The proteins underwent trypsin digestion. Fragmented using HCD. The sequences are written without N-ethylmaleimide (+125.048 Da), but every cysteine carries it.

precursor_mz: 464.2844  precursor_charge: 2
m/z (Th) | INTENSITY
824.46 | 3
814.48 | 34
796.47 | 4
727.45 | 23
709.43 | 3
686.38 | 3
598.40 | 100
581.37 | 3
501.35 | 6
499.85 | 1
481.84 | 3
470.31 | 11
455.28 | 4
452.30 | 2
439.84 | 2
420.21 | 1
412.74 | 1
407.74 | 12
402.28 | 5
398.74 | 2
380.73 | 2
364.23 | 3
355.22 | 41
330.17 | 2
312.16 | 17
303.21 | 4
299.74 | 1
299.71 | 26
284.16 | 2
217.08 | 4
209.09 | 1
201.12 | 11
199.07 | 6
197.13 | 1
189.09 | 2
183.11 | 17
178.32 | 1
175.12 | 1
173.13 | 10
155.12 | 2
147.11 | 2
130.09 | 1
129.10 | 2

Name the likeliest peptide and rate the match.
LSEPVVRK [near certain, 99%]

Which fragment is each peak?
129.10 y1-H2O
130.09 y1-NH3
147.11 y1
173.13 a2
183.11 b2-H2O
189.09 internal SE-CO
197.13 internal PV
199.07 internal SE-H2O
201.12 b2
217.08 internal SE
299.71 y5++
303.21 y2
312.16 b3-H2O
330.17 b3
355.22 y6-H2O++
364.23 y6++
398.74 y7-H2O++
402.28 y3
407.74 y7++
452.30 internal PVVR
455.28 precursor-H2O++
501.35 y4
598.40 y5
709.43 y6-H2O
727.45 y6
796.47 y7-H2O
814.48 y7